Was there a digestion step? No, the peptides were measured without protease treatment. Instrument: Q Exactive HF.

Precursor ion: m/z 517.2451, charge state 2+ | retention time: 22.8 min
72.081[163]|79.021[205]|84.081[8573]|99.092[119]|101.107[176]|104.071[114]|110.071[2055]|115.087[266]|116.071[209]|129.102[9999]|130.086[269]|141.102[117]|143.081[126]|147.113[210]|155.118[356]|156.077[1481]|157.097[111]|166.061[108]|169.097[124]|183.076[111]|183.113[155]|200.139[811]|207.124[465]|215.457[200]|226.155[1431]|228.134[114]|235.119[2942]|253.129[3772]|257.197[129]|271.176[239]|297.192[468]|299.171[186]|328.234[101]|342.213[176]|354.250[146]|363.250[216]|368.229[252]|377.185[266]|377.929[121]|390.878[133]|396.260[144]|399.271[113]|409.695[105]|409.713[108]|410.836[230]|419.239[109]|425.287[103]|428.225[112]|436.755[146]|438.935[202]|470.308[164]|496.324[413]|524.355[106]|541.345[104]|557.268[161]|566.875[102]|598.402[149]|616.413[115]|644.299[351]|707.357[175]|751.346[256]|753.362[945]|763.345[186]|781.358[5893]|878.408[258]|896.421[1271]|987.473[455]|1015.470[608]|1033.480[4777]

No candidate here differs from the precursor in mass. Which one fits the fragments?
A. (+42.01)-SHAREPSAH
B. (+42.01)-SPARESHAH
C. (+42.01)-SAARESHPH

(+42.01)-SAARESHPH, candidate C. b and y ions matched in the spectrum: 2 for A, 2 for B and 7 for C.

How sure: 99%
Ions assigned: 110.071 -> Imm-H; 156.077 -> y1; 183.076 -> b2-H2O; 235.119 -> y2-H2O; 253.129 -> y2; 428.225 -> b4; 557.268 -> b5; 644.299 -> b6; 753.362 -> a7; 763.345 -> b7-H2O; 781.358 -> b7; 878.408 -> b8; 1033.480 -> p